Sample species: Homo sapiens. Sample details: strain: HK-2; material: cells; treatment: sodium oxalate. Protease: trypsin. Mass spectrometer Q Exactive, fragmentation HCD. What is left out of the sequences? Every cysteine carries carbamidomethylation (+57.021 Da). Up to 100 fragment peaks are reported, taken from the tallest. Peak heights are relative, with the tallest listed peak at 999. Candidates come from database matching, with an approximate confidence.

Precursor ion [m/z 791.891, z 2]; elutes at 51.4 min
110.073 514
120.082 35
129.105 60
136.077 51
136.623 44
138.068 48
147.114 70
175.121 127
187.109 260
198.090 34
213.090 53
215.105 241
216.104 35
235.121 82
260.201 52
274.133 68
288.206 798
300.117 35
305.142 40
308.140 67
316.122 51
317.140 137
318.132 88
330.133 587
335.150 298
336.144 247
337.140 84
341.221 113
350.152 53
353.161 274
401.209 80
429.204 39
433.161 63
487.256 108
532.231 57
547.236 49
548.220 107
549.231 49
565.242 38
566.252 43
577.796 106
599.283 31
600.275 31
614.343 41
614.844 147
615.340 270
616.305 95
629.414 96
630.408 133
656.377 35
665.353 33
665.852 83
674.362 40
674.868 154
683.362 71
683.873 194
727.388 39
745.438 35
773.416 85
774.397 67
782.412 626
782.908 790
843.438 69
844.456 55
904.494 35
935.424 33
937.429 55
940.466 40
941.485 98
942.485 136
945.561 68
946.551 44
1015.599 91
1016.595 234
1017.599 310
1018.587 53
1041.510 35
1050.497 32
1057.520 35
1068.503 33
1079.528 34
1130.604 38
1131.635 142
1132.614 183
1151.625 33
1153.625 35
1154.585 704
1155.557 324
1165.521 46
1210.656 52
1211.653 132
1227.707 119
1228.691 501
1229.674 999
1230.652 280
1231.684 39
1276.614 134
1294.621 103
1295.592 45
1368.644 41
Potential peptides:
1. DVDVPDVNIEGPDAK - confident, 99%
Mods: none
Elemental formula: C67H107N17O27
Backbone bonds with an ion: 9 of 14
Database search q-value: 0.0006
Source protein: Neuroblast differentiation-associated protein AHNAK (AHNAK, Q09666)
Measured neutral mass: 1581.767 Da
Specificity: one end was not made by the enzyme
Stretches of unproven order: D1-V2, N8-I9, G11-A14
Fragment assignments:
129.105 y1-H2O
147.114 y1
187.109 a2
215.105 b2
330.133 b3
401.209 a4
429.204 b4
487.256 y5
577.796 y11²⁺
599.283 y6-NH3
616.305 y6
843.438 y8
942.485 y9
1057.520 y10
1154.585 y11